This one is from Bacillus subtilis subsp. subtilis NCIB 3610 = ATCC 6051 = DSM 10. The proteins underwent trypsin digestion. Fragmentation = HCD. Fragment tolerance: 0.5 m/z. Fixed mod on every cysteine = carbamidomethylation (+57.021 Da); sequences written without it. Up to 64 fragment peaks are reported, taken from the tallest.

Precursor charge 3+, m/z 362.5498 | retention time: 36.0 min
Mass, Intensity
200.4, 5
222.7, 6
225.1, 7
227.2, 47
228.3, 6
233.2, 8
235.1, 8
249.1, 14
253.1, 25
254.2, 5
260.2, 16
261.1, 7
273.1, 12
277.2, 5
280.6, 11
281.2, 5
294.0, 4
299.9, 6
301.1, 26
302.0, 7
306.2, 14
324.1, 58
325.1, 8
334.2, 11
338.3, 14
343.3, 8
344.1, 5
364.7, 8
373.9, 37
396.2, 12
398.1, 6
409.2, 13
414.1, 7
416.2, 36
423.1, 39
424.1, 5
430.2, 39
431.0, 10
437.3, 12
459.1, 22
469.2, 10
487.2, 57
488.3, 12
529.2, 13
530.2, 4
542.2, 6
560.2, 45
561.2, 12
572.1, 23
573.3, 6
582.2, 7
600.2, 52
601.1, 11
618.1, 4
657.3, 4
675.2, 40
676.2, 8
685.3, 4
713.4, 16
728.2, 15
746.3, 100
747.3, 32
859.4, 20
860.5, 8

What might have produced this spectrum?
LLLADHYLK
P(correct): 99%

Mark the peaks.
- b2, 227.2
- y2, 260.2
- y4 2+, 280.6
- y5 2+, 338.3
- y6 2+, 373.9
- y3, 423.1
- y3 isotope, 424.1
- y7 2+, 430.2
- y8 2+, 487.2
- y4, 560.2
- y4 isotope, 561.2
- y5-H2O, 657.3
- y5, 675.2
- y5 isotope, 676.2
- y6, 746.3
- y6 isotope, 747.3
- y7, 859.4
- y7 isotope, 860.5